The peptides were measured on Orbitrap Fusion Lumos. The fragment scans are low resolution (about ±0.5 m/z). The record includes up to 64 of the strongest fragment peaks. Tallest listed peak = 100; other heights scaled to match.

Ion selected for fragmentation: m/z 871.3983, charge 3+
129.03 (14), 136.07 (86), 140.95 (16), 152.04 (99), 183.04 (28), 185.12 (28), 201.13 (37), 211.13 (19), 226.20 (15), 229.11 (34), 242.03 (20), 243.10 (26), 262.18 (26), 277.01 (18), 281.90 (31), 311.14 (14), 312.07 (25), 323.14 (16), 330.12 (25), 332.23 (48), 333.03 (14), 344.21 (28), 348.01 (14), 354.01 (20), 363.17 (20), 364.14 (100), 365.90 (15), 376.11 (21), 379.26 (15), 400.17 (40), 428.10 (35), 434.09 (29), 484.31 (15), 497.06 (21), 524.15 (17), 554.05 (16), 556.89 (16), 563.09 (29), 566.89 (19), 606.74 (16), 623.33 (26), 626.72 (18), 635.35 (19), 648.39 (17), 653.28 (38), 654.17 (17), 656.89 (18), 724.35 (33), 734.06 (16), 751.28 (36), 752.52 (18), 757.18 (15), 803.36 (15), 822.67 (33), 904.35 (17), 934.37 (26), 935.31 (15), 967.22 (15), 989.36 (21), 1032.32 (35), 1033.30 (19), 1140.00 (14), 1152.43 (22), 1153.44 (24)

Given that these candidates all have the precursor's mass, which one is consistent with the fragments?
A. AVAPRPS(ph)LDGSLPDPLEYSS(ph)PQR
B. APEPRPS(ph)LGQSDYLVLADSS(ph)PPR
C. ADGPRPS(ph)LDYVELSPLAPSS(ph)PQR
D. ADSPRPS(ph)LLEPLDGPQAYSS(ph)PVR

The answer is C. Counting the matched b and y ions gives 5 for A, 5 for B, 13 for C and 2 for D.

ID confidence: 85%
Other candidates: ADGPRPS(ph)LDYVELSPLAPS(ph)SPQR, 10%
What each peak is for the leading candidate: 136.07 is Imm-Y | 152.04 is y2++ | 323.14 is b4-H2O+ | 332.23 is b7-H3PO4++ | 376.11 is y6++ | 400.17 is y3+ | 497.06 is b5+ | 626.72 is b11++ | 653.28 is y6-H3PO4+ | 724.35 is y7-H3PO4+ | 751.28 is y6+ | 934.37 is y9-H3PO4+ | 989.36 is b9+ | 1032.32 is y9+ | 1033.30 is y9+ isotope | 1152.43 is b10+ | 1153.44 is b11-H3PO4+